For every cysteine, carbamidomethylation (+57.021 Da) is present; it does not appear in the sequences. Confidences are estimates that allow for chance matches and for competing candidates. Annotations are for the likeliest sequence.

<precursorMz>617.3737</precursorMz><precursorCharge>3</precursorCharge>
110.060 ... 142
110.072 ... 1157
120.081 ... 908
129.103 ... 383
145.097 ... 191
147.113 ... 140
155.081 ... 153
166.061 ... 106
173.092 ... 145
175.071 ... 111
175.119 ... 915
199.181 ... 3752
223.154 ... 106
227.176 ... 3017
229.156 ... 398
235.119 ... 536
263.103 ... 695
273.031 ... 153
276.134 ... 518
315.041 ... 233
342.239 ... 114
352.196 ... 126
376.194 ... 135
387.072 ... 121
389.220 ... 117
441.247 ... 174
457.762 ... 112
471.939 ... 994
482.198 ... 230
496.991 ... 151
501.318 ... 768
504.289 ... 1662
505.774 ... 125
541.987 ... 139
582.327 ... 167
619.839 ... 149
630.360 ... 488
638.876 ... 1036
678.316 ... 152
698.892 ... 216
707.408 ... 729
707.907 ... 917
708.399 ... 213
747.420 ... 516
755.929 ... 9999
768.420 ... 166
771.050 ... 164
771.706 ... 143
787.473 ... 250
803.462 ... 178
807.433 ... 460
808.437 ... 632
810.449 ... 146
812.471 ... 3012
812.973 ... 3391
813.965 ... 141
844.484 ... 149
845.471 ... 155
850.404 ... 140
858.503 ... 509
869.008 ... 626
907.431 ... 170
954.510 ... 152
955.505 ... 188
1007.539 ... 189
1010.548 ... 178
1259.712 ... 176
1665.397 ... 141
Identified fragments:
- 110.07: imm H
- 175.12: y1
- 199.18: a2
- 227.18: b2
- 235.12: PH internal
- 501.32: y4
- 504.29: y8 2+
- 541.99: y13 3+
- 582.33: y9 2+
- 630.36: y5
- 638.88: y10 2+
- 698.89: y11-NH3 2+
- 707.41: y11 2+
- 707.91: y11 2+ 13C
- 747.42: y12-NH3 2+
- 755.93: y12 2+
- 768.42: PHLRYT internal
- 803.46: y13-H2O 2+
- 812.47: y13 2+
- 812.97: y13 2+ 13C
- 844.48: y7
- 869.01: y14 2+
- 1007.54: y8
- 1259.71: y10-NH3
Ranked matches:
  LIIPHLRYTLEINVR (0.99)
Chemical formula: C86H144N24O21; Intensity explained: 76%; Protein match: Polyunsaturated fatty acid lipoxygenase ALOX15 (ALOX15, P16050); Position in protein: 388-402

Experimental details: This one is from Homo sapiens. Digestion protease: trypsin. Fragmentation technique: HCD.